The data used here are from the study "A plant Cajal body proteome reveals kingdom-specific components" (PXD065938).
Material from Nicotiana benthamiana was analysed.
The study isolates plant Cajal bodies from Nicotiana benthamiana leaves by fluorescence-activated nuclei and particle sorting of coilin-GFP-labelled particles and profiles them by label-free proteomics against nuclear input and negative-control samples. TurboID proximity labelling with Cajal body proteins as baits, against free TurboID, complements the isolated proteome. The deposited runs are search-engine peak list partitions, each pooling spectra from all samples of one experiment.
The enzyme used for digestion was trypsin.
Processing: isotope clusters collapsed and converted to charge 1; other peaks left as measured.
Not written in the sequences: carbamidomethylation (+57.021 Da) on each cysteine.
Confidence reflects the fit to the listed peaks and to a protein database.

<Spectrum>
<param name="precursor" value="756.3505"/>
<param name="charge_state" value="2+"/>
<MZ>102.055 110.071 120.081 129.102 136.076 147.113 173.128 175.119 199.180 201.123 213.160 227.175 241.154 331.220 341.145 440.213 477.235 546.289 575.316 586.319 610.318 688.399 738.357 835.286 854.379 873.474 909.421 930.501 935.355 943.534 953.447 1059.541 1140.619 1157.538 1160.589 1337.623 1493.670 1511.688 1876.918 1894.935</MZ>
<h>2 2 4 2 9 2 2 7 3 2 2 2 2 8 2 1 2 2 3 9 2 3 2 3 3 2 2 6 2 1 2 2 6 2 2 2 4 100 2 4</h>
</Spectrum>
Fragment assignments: y1 +R (175.119) | y2 +R (331.220) | y10 (1337.623) | y4-H2O (575.316) | y5-H2O (738.357) | y6-NH3 (854.379) | y7-NH3 (953.447) | y7-NH3^2 (477.235) | y9-NH3 (1157.538) | precursor (1511.688) | imm(F) (120.081) | imm(Y) (136.076)
Candidates, best first:
1. SSYGFVDYFDRR 0.90
Mods: none
Elemental formula: C69H94N18O21
Monoisotopic mass: 1510.6841 Da
Explained intensity: 66%
Bonds covered: 3 of 11
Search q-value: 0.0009
Residues whose order the peaks leave open: Y3-D10